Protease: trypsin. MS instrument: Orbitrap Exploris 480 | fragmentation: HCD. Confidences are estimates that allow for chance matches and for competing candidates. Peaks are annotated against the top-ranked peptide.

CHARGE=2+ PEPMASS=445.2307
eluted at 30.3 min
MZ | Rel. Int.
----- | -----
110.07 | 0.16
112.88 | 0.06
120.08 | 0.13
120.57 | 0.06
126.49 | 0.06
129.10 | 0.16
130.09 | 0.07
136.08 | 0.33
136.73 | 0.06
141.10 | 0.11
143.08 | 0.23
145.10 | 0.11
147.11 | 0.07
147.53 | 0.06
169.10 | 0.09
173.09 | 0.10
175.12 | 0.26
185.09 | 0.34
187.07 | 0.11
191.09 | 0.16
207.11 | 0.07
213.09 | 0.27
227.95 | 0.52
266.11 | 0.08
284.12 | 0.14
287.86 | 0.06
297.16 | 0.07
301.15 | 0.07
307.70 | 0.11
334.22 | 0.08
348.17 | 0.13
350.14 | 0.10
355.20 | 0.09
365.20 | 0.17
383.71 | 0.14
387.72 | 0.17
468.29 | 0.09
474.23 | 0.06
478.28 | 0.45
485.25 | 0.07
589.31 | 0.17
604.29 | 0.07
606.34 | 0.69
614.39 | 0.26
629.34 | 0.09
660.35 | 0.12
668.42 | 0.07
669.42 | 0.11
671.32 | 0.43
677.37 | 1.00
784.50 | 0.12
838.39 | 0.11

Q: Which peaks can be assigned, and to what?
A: 175.12 [y1 +R] | 365.20 [y2 +W(kyn)] | 478.28 [y3 +I] | 606.34 [y4 +Q] | 677.37 [y5 +A] | 387.72 [y6²⁺ +P] | 213.09 [b2 +DP] | 284.12 [b3 +A] | 348.17 [y2-NH3] | 589.31 [y4-NH3] | 660.35 [y5-NH3] | 266.11 [b3-H2O] | 185.09 [a2] | 141.10 [internal PA-CO] | 169.10 [internal PA]

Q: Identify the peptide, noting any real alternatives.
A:
* DPAQIW(kyn)R (very likely, 90%)

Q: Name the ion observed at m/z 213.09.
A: Peak m/z 213.09 -> b2: the first 2 residues (DP), charge 1+.

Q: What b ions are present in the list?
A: b2 and b3.

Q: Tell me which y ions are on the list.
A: y1, y2, y3, y4, y5 and y6.